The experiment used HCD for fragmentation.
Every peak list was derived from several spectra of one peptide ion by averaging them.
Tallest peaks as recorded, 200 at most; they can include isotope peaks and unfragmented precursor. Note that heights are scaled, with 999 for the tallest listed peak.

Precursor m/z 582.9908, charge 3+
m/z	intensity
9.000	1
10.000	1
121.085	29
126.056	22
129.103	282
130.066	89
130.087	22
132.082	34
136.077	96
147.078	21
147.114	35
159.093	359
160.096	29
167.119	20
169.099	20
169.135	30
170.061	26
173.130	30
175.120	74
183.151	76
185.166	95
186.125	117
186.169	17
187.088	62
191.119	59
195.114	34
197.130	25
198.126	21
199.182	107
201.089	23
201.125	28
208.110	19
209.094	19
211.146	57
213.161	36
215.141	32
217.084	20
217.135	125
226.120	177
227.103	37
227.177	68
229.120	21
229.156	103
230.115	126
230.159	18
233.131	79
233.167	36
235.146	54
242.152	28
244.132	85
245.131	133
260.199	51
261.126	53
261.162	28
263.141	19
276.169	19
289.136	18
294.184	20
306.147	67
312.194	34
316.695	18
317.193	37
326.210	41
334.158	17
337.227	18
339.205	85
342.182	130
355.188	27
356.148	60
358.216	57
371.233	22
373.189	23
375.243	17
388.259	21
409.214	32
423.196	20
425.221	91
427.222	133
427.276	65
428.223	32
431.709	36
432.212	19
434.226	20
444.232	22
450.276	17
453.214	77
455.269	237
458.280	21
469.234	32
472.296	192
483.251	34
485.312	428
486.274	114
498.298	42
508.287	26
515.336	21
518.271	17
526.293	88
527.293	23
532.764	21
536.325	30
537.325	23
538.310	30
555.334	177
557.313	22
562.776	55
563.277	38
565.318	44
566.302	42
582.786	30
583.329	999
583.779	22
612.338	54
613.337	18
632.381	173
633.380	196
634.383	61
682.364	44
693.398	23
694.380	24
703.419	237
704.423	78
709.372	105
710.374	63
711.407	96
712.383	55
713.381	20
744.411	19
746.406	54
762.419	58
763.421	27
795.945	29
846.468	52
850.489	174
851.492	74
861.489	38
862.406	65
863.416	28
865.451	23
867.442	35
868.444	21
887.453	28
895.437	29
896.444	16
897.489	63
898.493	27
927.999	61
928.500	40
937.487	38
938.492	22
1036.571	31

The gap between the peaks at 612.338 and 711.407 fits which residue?
The match is valine (V): gap 99.069, residue mass 99.068.

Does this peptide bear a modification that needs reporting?
Negative.

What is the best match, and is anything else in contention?
GKPLTDVWFAFPQLK (high)

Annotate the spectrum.
129.103: y1-H2O
130.087: y1-NH3
147.114: y1
159.093: immonium W
160.096: immonium W iso1
169.099: b2-NH3
186.125: b2
260.199: y2
294.184: internal-PLT-H2O
312.194: internal-PLT
316.695: y5++
339.205: internal-PQL
371.233: y3-NH3
373.189: internal-FPQ
388.259: y3
427.222: internal-PLTD
428.223: internal-PLTD iso1
444.232: internal-AFPQ
485.312: y4
486.274: internal-FPQL
526.293: internal-PLTDV
527.293: internal-PLTDV iso1
612.338: b6
613.337: b6 iso1
632.381: y5
693.398: b7-H2O
694.380: b7-NH3
703.419: y6
704.423: y6 iso1
711.407: b7
850.489: y7
851.492: y7 iso1
897.489: b8
898.493: b8 iso1
1036.571: y8

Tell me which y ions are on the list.
y1, y2, y3, y4, y5, y6, y7 and y8.

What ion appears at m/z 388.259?
m/z 388.259 is assigned as y3, that is, the last 3 residues (QLK), charge 1+.

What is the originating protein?
Endonuclease 8 (nei, P50465), residues 20 to 34.

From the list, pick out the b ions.
b2, b6, b7 and b8.